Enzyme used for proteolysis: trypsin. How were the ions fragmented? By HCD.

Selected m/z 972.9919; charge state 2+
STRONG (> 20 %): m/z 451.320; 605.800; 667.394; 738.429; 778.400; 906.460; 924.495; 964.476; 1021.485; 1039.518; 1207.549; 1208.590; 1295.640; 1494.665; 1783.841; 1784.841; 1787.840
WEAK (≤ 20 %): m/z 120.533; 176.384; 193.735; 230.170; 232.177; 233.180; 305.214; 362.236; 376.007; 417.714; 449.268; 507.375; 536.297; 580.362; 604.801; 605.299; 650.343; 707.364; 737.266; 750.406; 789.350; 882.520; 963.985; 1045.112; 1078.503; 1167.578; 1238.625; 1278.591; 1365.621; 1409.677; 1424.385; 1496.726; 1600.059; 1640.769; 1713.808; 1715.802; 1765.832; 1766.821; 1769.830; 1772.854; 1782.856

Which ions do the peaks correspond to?
924.495 is y6, 1021.485 is b8, 451.320 is y1, 738.429 is y4, 667.394 is y3, 778.400 is b6, 906.460 is b7, 1207.549 is b10, 964.476 is precursor-NH3++, 1039.518 is y7, 1295.640 is y10, 1494.665 is b13, 1278.591 is b11, 650.343 is b4, 963.985 is precursor-H2O++, 707.364 is b5, 1167.578 is y8, 305.214 is cleaved tag, 362.236 is b1, 580.362 is y2, 750.406 is a6, 449.268 is b2, 1409.677 is y11, 1238.625 is y9, 1078.503 is b9, 536.297 is b3, 1365.621 is b12, 1496.726 is y12

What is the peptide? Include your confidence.
(tmtpro)-GSSNGAQDGEASEK(tmtpro), 0.99

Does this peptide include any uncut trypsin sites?
Zero missed sites.

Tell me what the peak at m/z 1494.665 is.
m/z 1494.665 is identified as b13, representing the first 13 residues (GSSNGAQDGEASE), charge 1+.

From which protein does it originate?
RNA N(6)-adenosine-methyltransferase METTL16 (Mettl16, Q9CQG2), residues 482 to 495.

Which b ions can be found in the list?
b1, b2, b3, b4, b5, b6, b7, b8, b9, b10, b11, b12 and b13.